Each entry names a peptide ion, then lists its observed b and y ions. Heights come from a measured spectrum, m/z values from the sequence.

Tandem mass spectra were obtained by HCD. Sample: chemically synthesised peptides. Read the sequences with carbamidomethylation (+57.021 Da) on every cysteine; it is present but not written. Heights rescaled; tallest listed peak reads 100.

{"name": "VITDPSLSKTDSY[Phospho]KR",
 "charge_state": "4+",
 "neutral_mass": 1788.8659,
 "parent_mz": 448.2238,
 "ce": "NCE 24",
 "mz": [213.160, 317.141, 454.554, 489.226, 492.896, 526.578, 532.742, 564.273, 589.284, 632.800, 681.327, 738.840, 789.364, 849.350],
 "intensity": [8, 2, 100, 1, 7, 16, 5, 6, 6, 10, 66, 9, 7, 1],
 "label": ["b2", "y4++", "y11+++", "y7++", "y12+++", "y13+++", "y8++", "y14+++", "y9++", "y10++", "y11++", "y12++", "y13++", "y6"]}

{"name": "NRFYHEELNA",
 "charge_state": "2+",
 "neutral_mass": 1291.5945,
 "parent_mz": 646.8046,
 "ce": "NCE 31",
 "mz": [204.098, 271.151, 317.182, 359.675, 418.220, 424.196, 488.717, 545.259, 581.283, 602.281, 712.326, 718.342, 847.385, 976.427, 1089.511],
 "intensity": [8, 2, 2, 17, 2, 37, 100, 24, 13, 13, 2, 22, 11, 16, 6],
 "label": ["y2", "b2", "y3", "b5++", "b3", "b6++", "b7++", "b8++", "b4", "b9++", "y6", "b5", "b6", "b7", "b8"]}

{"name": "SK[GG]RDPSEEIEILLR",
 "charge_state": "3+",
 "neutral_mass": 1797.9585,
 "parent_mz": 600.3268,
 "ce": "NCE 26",
 "mz": [175.119, 288.203, 301.156, 349.683, 378.753, 393.199, 401.287, 443.274, 457.720, 486.278, 514.371, 522.241, 578.783, 599.838, 601.305, 643.305, 643.414, 699.847, 735.402, 756.498, 785.390, 885.540, 914.433, 1014.583, 1043.475, 1101.615, 1156.559, 1285.602],
 "intensity": [11, 15, 2, 3, 7, 11, 27, 3, 28, 4, 53, 90, 61, 73, 22, 37, 100, 13, 9, 35, 8, 22, 14, 10, 26, 5, 4, 2],
 "label": ["y1", "y2", "b4++", "b5++", "y6++", "b6++", "y3", "y7++", "b7++", "b3", "y4", "b8++", "b9++", "y10++", "b4", "b10++", "y5", "b11++", "y12++", "y6", "b6", "y7", "b7", "y8", "b8", "y9", "b9", "b10"]}

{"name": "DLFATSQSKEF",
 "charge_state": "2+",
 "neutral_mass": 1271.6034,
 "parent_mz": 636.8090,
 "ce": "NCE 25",
 "mz": [166.086, 229.118, 295.129, 376.187, 413.701, 423.224, 447.224, 449.219, 489.748, 510.256, 522.753, 548.271, 554.269, 635.304, 638.314, 725.346, 763.362, 826.394, 850.394, 897.431, 978.489, 1044.500, 1107.532],
 "intensity": [59, 94, 11, 81, 6, 14, 36, 2, 3, 25, 49, 21, 8, 3, 12, 57, 5, 92, 10, 100, 8, 59, 42],
 "label": ["y1", "b2", "y2", "b3", "y7++", "y3", "b4", "y8++", "b9++", "y4", "y9++", "b5", "b10++", "b6", "y5", "y6", "b7", "y7", "b8", "y8", "b9", "y9", "b10"]}

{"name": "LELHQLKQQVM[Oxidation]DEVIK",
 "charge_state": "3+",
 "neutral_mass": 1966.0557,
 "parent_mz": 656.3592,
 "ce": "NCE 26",
 "mz": [147.113, 243.134, 260.197, 493.277, 609.354, 617.329, 621.336, 673.871, 734.420, 737.900, 750.370, 804.906, 806.430, 849.439, 854.440, 862.972, 910.982],
 "intensity": [50, 100, 50, 25, 25, 25, 50, 25, 50, 75, 25, 75, 75, 25, 75, 75, 50],
 "label": ["y1", "b2", "y2", "b4", "b10++", "y10++", "b5", "y11++", "b6", "y12++", "y6", "b13++", "y13++", "y7", "b14++", "y14++", "b15++"]}

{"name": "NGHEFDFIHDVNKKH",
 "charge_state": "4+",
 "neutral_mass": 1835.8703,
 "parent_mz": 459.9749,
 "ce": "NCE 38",
 "mz": [156.077, 263.658, 284.172, 293.159, 309.131, 313.193, 370.706, 379.877, 412.267, 438.173, 439.236, 495.778, 526.310, 569.312, 625.378, 626.825, 700.269, 740.405, 877.464],
 "intensity": [100, 1, 7, 6, 6, 3, 5, 1, 3, 4, 28, 3, 4, 2, 2, 1, 4, 7, 2],
 "label": ["y1", "y4++", "y2", "y7+++", "b3", "y5++", "y6++", "y9+++", "y3", "b4", "y7++", "y8++", "y4", "y9++", "y5", "y10++", "b6", "y6", "y7"]}

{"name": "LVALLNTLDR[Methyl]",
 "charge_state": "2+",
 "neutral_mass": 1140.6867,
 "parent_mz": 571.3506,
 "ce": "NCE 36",
 "mz": [189.135, 213.160, 284.197, 304.162, 397.281, 417.246, 518.293, 632.336, 745.420, 858.504, 929.541, 1028.610],
 "intensity": [31, 62, 48, 3, 5, 6, 15, 51, 62, 30, 100, 6],
 "label": ["y1", "b2", "b3", "y2", "b4", "y3", "y4", "y5", "y6", "y7", "y8", "y9"]}

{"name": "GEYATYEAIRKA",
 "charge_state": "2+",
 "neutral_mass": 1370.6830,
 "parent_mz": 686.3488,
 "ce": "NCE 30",
 "mz": [187.071, 218.150, 350.135, 374.251, 421.172, 425.743, 476.267, 487.335, 511.785, 522.219, 558.372, 593.317, 657.838, 687.415, 850.478, 951.526, 1022.563, 1154.548, 1185.626],
 "intensity": [31, 13, 74, 24, 16, 7, 20, 15, 26, 13, 37, 66, 5, 54, 84, 100, 54, 6, 16],
 "label": ["b2", "y2", "b3", "y3", "b4", "y7++", "y8++", "y4", "y9++", "b5", "y5", "y10++", "y11++", "y6", "y7", "y8", "y9", "b10", "y10"]}